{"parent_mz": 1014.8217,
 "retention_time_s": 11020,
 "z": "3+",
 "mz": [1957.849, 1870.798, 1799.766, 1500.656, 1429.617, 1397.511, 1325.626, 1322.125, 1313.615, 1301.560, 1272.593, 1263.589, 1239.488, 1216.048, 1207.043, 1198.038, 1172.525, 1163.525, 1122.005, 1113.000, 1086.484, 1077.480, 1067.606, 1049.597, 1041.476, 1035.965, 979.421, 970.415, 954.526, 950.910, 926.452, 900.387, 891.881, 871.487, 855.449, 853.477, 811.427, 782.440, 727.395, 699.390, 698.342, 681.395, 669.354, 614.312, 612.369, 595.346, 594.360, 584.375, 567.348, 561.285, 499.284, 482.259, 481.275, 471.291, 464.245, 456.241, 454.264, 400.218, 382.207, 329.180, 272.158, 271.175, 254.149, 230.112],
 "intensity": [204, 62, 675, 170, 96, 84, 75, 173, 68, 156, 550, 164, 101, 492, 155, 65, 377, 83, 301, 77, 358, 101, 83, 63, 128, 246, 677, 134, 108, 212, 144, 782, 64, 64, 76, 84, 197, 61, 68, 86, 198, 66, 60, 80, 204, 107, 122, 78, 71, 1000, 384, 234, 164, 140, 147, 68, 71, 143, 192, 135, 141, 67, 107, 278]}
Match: GLTQVLSTATLGTPSDAQEMDDLHPSTEK (prob. 0.99)
Mass error: -2.2 ppm
Explained intensity: 90%
Bonds covered: 19 of 28
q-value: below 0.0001
Measured neutral mass: 3041.443 Da
Residues whose order the peaks leave open: G1-T3, S7-T8, P14-D16, P25-K29
Peak identities: 230.112 = internal-TQ, 254.149 = b3-H2O, 272.158 = b3, 329.180 = internal-TQV, 382.207 = b4-H2O, 400.218 = b4, 471.291 = a5, 481.275 = b5-H2O, 482.259 = b5-NH3, 499.284 = b5, 561.285 = y5, 584.375 = a6, 594.360 = b6-H2O, 595.346 = b6-NH3, 612.369 = b6, 681.395 = b7-H2O, 698.342 = y6, 782.440 = b8-H2O, 811.427 = y7, 853.477 = b9-H2O, 871.487 = b9, 891.881 = y16-NH3^2, 900.387 = y16^2, 926.452 = y8, 950.910 = y17^2, 954.526 = b10-H2O, 970.415 = y18-H2O^2, 979.421 = y18^2, 1035.965 = y19^2, 1041.476 = y9, 1067.606 = b11-H2O, 1077.480 = y20-H2O^2, 1086.484 = y20^2, 1113.000 = y21-H2O^2, 1122.005 = y21^2, 1163.525 = y22-H2O^2, 1172.525 = y10, 1207.043 = y23-H2O^2, 1216.048 = y23^2, 1263.589 = y24-H2O^2, 1272.593 = y24^2, 1301.560 = y11, 1313.615 = y25-NH3^2, 1322.125 = y25^2, 1429.617 = y12, 1500.656 = y13, 1799.766 = y16, 1957.849 = y18

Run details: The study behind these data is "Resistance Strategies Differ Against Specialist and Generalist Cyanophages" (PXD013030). Conditions of this sample: organism: Synechococcus; treatment: cyanophage infection. Digestion was done with trypsin. Acquired on Q Exactive with HCD.